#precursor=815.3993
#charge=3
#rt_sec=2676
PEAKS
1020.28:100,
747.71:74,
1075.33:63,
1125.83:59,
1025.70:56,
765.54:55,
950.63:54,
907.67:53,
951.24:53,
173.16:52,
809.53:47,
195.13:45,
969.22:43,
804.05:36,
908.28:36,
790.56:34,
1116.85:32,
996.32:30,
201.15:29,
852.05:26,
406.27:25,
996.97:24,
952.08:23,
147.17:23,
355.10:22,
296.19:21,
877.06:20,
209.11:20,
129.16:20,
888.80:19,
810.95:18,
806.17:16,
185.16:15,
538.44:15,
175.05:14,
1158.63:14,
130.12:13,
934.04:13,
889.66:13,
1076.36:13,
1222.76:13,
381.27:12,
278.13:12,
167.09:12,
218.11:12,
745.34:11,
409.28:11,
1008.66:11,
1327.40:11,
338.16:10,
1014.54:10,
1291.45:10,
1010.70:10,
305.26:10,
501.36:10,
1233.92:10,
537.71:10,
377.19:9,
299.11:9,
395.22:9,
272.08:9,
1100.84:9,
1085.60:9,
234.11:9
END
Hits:
1) GHTVLALTSSQC[+57.0215]DITDEDAVRR [strong]
Mods: carbamidomethylation on C12; Calculated mass: 2443.1762 Da; Precursor mass error: -0.0 ppm; Explained intensity: 27%; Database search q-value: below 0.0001; Protein match: dTDP-4-dehydrorhamnose reductase (rmlD, A0QTF8); Protein positions: 57-78; Observed mass: 2443.176 Da; Order taken from the database: G1-H2, A6-L7, T8-D16, E17-D18, A19-R21
Peak identities: y_1 at 175.05 | y_4 at 501.36 | y_6 at 745.34 | y_15^2+ at 877.06 | y_17^2+ at 969.22 | y_18^2+ at 1025.70 | y_19^2+ at 1075.33 | y_20^2+ at 1125.83 | b_2 at 195.13 | b_3 at 296.19 | b_4 at 395.22 | b_3-H2O at 278.13 | b_4-H2O at 377.19 | a_2 at 167.09 | parent-H2O^3+ at 809.53

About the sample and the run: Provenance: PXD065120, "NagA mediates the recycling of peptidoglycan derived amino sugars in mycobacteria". The biological source of the sample is Mycolicibacterium smegmatis. The digestion used trypsin. Instrument for these spectra: Orbitrap Fusion. Fragment m/z values are accurate only to about 0.5.